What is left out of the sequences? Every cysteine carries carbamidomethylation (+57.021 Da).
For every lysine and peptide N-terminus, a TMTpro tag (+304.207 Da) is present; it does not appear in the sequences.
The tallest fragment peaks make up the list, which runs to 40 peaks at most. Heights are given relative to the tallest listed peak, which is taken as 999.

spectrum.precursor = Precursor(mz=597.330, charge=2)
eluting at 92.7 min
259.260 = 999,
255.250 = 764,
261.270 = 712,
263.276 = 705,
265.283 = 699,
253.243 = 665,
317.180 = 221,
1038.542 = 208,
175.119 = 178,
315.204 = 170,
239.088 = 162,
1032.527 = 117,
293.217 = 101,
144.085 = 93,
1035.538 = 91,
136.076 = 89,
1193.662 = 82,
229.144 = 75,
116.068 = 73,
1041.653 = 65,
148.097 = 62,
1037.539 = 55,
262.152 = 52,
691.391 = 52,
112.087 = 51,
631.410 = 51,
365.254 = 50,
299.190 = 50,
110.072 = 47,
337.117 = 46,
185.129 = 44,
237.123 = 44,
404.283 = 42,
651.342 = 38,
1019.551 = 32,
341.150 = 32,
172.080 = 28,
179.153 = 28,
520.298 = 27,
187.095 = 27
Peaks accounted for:
175.119	y1 +R
262.152	y2 +S
404.283	b1 +V
631.410	b3 +LN
1019.551	b6 +WDS
1193.662	precursor
112.087	imm. R-NH3
Proposed sequence: VLNWDSR (prob. 90%)
PTMs: only the fixed ones | Chemical formula: C47[13C]7H85N13[15N]2O15 | Calculated monoisotopic mass: 1192.6525 Da | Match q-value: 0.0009 | Measured neutral mass: 1192.645 Da | Residues the ladder does not order: L2-N3, W4-D5

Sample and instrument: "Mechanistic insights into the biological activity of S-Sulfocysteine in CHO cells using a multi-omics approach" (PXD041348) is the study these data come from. This sample is of Cricetulus griseus origin. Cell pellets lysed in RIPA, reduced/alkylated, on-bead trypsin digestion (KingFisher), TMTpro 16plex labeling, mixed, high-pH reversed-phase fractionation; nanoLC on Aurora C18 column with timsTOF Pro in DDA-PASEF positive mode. Conditions of this sample: run type: fraction series; strain: CHO-K1 GS; material: cells; extract: tryptic peptides, high pH reversed-phase fraction; fraction: fraction 3. Digestion enzyme: trypsin. Measured on timsTOF Pro.